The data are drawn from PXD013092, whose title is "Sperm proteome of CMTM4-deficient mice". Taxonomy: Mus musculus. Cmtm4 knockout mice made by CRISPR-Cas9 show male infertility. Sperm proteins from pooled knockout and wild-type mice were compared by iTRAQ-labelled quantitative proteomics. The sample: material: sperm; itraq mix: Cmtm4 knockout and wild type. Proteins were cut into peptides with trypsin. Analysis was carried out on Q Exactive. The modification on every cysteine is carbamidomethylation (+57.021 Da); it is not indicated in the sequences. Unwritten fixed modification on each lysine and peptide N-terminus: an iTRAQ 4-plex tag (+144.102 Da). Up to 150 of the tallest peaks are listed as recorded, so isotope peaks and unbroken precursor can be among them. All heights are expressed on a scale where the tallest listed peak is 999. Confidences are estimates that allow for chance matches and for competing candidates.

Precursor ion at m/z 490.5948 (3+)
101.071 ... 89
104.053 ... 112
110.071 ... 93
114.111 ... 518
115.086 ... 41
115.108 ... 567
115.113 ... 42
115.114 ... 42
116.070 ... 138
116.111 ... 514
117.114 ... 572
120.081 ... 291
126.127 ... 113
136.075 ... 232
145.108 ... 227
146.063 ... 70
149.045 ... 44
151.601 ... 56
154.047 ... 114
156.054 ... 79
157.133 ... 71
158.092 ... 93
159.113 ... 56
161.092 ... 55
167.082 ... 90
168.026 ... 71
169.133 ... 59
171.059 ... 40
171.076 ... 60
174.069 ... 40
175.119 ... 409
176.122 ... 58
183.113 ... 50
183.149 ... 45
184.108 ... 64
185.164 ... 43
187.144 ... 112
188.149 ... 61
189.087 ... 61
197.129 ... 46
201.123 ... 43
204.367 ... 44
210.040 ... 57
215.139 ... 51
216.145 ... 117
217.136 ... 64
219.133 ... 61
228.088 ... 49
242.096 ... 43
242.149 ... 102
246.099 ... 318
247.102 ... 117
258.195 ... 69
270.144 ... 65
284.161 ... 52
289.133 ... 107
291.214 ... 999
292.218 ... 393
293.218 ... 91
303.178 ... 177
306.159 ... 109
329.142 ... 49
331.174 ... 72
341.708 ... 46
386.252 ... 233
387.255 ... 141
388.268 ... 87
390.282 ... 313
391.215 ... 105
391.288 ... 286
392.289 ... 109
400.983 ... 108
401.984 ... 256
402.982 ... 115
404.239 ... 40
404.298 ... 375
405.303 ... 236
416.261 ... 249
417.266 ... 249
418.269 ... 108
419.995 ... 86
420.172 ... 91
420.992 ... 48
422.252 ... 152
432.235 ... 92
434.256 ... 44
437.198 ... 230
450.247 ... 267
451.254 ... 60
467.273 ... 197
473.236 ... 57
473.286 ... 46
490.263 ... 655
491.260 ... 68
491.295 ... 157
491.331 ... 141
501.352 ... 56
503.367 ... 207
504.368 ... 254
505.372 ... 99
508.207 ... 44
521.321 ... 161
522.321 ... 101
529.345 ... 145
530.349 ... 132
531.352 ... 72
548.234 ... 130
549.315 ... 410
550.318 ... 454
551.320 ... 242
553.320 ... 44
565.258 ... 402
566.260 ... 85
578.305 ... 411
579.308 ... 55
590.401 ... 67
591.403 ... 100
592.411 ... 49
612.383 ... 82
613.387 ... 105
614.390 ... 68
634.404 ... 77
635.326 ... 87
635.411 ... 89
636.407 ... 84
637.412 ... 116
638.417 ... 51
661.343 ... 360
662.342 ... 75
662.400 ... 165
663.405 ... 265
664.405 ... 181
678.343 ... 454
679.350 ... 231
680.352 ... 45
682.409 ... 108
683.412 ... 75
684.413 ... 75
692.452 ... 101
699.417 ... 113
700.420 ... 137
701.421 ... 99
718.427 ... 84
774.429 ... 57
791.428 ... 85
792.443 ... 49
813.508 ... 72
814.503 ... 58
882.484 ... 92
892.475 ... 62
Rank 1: ASFQTLIQMMR
Chance of being right: 99%
Modified residues: only the fixed ones | Monoisotopic mass: 1468.7652 Da | Mass error: -1.8 ppm | From protein: Inositol 1,4,5-trisphosphate-gated calcium channel ITPR1 (Itpr1, P11881) | Location: 1349-1359 | Organism: Mus musculus | Order not shown by the fragments: none
Interpreted peaks:
  101.071 imm(Q)
  104.053 imm(M)
  114.111 reporter ion
  115.108 reporter ion
  115.113 reporter ion
  115.114 reporter ion
  116.111 reporter ion
  117.114 reporter ion
  120.081 imm(F)
  145.108 whole tag
  158.092 y1-NH3
  175.119 y1
  176.122 y1 13C
  216.145 b1
  289.133 y2-NH3
  303.178 b2
  306.159 y2
  420.172 y3-NH3
  422.252 a3
  432.235 b3-H2O
  437.198 y3
  450.247 b3
  451.254 b3 13C
  490.263 internal FQTL
  548.234 y4-NH3
  565.258 y4
  566.260 y4 13C
  578.305 b4
  579.308 b4 13C
  661.343 b5-H2O
  662.342 b5-H2O 13C
  678.343 y5
  679.350 y5 13C
  680.352 y5 13C2
  774.429 b6-H2O
  791.428 y6
  792.443 b6
  892.475 y7